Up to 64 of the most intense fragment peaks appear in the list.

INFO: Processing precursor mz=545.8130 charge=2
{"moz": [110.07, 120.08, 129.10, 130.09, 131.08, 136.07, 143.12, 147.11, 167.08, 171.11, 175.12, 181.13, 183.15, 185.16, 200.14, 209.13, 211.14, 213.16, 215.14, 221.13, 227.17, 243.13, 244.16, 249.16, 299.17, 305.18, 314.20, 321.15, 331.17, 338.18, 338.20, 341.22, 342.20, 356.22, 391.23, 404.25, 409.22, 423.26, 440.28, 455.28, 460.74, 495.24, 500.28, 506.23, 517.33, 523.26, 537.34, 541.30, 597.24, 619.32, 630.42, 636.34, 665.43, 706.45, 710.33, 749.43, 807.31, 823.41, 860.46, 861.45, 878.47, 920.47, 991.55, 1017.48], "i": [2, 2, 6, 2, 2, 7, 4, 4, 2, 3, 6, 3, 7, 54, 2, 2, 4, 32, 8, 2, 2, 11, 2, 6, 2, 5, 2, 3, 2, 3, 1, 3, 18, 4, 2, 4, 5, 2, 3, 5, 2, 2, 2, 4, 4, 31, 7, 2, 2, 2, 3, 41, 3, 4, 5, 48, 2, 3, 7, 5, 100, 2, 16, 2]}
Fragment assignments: 136.07: imm. Y, 175.12: y1, 185.16: a2, 213.16: b2, 215.14: internal LQ[Deamidated]-CO, 227.17: internal LI, 243.13: internal LQ[Deamidated], 299.17: internal INA, 314.20: a3, 321.15: y2-NH3, 338.18: y2, 341.22: internal LIN, 342.20: b3, 356.22: internal LQ[Deamidated]L, 409.22: y3, 455.28: b4, 506.23: y4-NH3, 523.26: y4, 619.32: y5-NH3, 636.34: y5, 749.43: y6, 861.45: y7-NH3, 878.47: y7, 991.55: y8
Best hit: VLQ[Deamidated]LINAYR (prob. 99%)
Calculated mass: 1089.6182 Da
Error: -6.2 ppm
Bonds covered: 8 of 8
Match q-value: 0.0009
Residues whose order the peaks leave open: none

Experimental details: Protein digestion was performed with trypsin. Which instrument and fragmentation? Orbitrap Fusion Lumos and HCD.